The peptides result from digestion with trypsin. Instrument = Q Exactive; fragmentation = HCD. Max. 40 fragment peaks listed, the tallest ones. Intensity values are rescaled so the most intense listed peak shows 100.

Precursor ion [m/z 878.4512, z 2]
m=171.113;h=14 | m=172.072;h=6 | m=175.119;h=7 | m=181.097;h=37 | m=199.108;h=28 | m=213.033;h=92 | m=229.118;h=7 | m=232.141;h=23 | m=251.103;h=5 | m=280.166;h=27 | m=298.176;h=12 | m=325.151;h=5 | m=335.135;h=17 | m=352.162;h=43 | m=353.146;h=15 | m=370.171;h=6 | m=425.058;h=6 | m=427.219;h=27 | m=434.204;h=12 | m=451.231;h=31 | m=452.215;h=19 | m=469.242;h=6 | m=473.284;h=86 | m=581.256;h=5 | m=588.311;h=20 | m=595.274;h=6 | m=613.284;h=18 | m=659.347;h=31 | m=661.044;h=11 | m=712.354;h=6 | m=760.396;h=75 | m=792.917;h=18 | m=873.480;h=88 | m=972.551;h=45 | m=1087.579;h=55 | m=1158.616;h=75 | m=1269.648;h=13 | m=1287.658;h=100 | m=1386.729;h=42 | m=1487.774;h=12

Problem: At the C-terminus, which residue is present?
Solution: R (arginine).

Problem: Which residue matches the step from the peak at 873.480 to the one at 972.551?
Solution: Subtraction gives 99.071, which matches the residue mass of valine (V) (99.068).

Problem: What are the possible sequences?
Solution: GNPTVEADVITADGAIGR
P(correct): 99%
Runners-up: none in contention

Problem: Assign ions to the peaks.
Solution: y1 at 175.12, y2 at 232.14, y5 at 473.28, y6 at 588.31, y7 at 659.35, y8 at 760.40, y9 at 873.48, y10 at 972.55, y11 at 1087.58, y12 at 1158.62, y13 at 1287.66, y14 at 1386.73, y15 at 1487.77, y16^2 at 792.92, b2 at 172.07, b4 at 370.17, b5 at 469.24, y13-18 at 1269.65, b4-18 at 352.16, b4-17 at 353.15, b5-18 at 451.23, b5-17 at 452.22, b6-17 at 581.26, int. IG at 171.11, int. PT-18 at 181.10, int. PT at 199.11, int. VE at 229.12, int. PTV-18 at 280.17, int. PTV at 298.18, int. PTVE at 427.22, int. PTVEAD at 613.28

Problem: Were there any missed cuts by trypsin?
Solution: Missed sites: 0.

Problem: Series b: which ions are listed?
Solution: b2, b4 and b5.

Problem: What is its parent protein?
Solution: Enolase (eno, A0A2K8UD82), residues 17 to 34.